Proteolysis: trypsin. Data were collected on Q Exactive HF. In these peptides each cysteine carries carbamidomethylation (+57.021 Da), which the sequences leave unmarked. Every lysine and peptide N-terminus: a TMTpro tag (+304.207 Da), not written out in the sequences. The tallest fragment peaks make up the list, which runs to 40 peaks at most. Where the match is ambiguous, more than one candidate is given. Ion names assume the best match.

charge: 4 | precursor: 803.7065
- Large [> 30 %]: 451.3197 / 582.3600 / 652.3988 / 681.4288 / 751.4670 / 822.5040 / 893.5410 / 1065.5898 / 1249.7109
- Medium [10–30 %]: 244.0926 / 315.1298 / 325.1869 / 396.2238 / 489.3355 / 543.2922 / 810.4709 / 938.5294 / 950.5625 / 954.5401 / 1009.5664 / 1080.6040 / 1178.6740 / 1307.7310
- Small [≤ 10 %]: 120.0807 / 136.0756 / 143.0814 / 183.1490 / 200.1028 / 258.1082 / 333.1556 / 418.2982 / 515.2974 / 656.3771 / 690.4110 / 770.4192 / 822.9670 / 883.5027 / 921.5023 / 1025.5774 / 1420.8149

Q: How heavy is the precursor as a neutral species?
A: Subtract 1.00728 from the m/z and multiply the result by 4: 3210.797 Da.

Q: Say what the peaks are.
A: y1 at 451.3197; y2 at 582.3600; y3 at 681.4288; y4 at 810.4709; y5 at 938.5294; y6 at 1009.5664; y7 at 1080.6040; y10 at 1307.7310; y11 at 1420.8149; b1 at 418.2982; b2 at 489.3355; b3 at 652.3988; b4 at 751.4670; b5 at 822.5040; b6 at 893.5410; b7 at 950.5625; b8 at 1065.5898; b9 at 1178.6740; b10 at 1249.7109; y5-NH3 at 921.5023; AA internal at 143.0814; AQ internal at 200.1028; AGD internal at 244.0926; QE internal at 258.1082; AAGD internal at 315.1298; PIN internal at 325.1869; NAF internal at 333.1556; APIN internal at 396.2238; PINAF internal at 543.2922; PINAFI internal at 656.3771; immonium F at 120.0807; immonium Y at 136.0756

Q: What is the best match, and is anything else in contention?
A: LAYVAAGDLAPINAFIGGLAAQEVMK, probability 0.99

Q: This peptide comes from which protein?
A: Ubiquitin-like modifier-activating enzyme 1 (Uba1, Q5U300), residues 386 to 411.

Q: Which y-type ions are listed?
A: y1, y2, y3, y4, y5, y6, y7, y10 and y11.

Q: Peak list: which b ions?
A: b1, b2, b3, b4, b5, b6, b7, b8, b9 and b10.